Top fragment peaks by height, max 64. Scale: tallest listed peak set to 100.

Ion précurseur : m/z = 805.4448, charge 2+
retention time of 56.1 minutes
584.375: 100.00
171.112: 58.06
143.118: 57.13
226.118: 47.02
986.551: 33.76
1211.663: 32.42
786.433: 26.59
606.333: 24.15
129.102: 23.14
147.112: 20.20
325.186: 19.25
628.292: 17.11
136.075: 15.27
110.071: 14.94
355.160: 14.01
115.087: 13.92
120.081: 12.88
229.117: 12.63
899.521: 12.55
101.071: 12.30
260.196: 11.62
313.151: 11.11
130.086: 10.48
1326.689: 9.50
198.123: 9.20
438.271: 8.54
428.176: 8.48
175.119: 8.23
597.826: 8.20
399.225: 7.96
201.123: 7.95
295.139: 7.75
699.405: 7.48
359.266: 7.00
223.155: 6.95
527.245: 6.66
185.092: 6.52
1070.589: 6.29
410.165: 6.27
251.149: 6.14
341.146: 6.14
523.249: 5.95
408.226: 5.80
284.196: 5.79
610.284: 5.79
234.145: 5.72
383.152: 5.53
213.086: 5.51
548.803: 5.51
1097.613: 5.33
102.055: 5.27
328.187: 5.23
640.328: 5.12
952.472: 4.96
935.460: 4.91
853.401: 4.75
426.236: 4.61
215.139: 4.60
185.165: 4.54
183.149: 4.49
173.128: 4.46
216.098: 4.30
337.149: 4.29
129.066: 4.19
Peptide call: AVIDPQSISDPQVIK, probability 0.99
Molecular formula: C71H120N18O24; Precursor mass error: +1.7 ppm; Share of listed intensity explained: 77%; Bond coverage: 11 of 14; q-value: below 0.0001; Protein's organism: Drosophila melanogaster; Measured neutral mass: 1608.875 Da
Peaks accounted for: 584.375 [y5], 171.112 [b2], 143.118 [a2], 226.118 [int(PQ)], 986.551 [y9], 1211.663 [y11], 786.433 [y7], 606.333 [y11++], 129.102 [y1-H2O], 147.112 [y1], 325.186 [int(PQV)], 628.292 [int(PQSISD)], 229.117 [int(ID)], 899.521 [y8], 101.071 [Q immonium], 260.196 [y2], 313.151 [int(PQS)], 130.086 [y1-NH3], 1326.689 [y12], 198.123 [int(PQ-CO)], 438.271 [int(PQVI)], 428.176 [int(DPQS)], 597.826 [y11-NH3++], 399.225 [b4], 201.123 [int(SI)], 295.139 [int(PQS-H2O)], 699.405 [y6], 359.266 [y3], 185.092 [int(DP-CO)], 341.146 [int(DPQ)], 284.196 [b3], 213.086 [int(DP)], 548.803 [y10-H2O++], 328.187 [int(VID)], 426.236 [int(PQSI)], 173.128 [int(SI-CO)], 216.098 [int(QS)]

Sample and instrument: The sample was prepared from Drosophila melanogaster. Digestion was done with trypsin. Peptides were fragmented with HCD and the spectra were recorded on Q Exactive.